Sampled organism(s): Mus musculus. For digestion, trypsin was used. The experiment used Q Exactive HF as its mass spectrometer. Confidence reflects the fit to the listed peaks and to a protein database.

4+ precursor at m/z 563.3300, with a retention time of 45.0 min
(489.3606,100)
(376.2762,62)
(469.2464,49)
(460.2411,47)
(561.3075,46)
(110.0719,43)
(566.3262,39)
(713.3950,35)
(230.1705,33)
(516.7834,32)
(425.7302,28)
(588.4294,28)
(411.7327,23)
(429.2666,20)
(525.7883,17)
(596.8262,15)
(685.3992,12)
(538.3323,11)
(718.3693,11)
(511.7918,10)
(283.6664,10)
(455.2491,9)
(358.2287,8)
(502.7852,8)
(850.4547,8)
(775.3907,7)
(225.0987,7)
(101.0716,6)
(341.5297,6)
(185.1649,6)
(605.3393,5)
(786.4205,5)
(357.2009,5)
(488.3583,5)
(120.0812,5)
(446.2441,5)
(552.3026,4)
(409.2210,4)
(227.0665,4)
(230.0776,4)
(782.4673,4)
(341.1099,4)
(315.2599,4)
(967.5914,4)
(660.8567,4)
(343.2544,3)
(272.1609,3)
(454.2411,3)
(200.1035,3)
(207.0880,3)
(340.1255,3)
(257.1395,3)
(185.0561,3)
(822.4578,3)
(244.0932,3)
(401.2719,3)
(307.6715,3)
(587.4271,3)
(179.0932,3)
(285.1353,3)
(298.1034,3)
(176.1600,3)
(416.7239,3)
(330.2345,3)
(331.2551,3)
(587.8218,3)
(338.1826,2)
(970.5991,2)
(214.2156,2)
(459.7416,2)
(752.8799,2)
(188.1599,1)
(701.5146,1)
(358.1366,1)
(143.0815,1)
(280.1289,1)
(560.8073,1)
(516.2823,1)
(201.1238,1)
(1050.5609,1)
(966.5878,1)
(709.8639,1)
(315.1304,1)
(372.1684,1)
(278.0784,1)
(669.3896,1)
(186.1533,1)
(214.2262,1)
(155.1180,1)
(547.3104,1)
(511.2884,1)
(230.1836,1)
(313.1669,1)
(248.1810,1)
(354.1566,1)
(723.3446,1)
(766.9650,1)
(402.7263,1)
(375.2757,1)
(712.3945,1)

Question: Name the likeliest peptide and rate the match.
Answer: [TMT6plex]-GAAHFHSLAAQDNLVLK[TMT6plex] (prob. 90%)

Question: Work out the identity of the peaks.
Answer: 376.2762 y1 +K[TMT6plex]; 489.3606 y2 +L; 588.4294 y3 +V; 701.5146 y4 +L; 358.2287 b2 +[TMT6plex]-GA; 429.2666 b3 +A; 566.3262 b4 +H; 283.6664 b4²⁺; 713.3950 b5 +F; 357.2009 b5²⁺; 850.4547 b6 +H; 425.7302 b6²⁺; 469.2464 b7²⁺ +S; 313.1669 b7³⁺; 1050.5609 b8 +L; 525.7883 b8²⁺; 561.3075 b9²⁺ +A; 596.8262 b10²⁺ +A; 660.8567 b11²⁺ +Q; 718.3693 b12²⁺ +D; 775.3907 b13²⁺ +N; 416.7239 b6-H2O²⁺; 460.2411 b7-H2O²⁺; 516.7834 b8-H2O²⁺; 552.3026 b9-H2O²⁺; 587.8218 b10-H2O²⁺; 330.2345 a2; 401.2719 a3; 538.3323 a4; 685.3992 a5; 822.4578 a6; 143.0815 internal AA; 200.1035 internal AQ; 201.1238 internal SL; 207.0880 internal HS-H2O; 225.0987 internal HS; 230.0776 internal DN; 244.0932 internal QD; 257.1395 internal HF-CO; 272.1609 internal SLA; 285.1353 internal HF; 315.1304 internal AQD; 338.1826 internal HSL; 354.1566 internal FHS-H2O; 358.1366 internal QDN; 372.1684 internal FHS; 409.2210 internal HSLA; 101.0716 Q immonium; 110.0719 H immonium; 120.0812 F immonium; 230.1705 cleaved tag

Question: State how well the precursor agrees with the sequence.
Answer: Theoretical m/z 563.3244; mass error +9.9 ppm.

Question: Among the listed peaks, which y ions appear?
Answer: y1, y2, y3 and y4.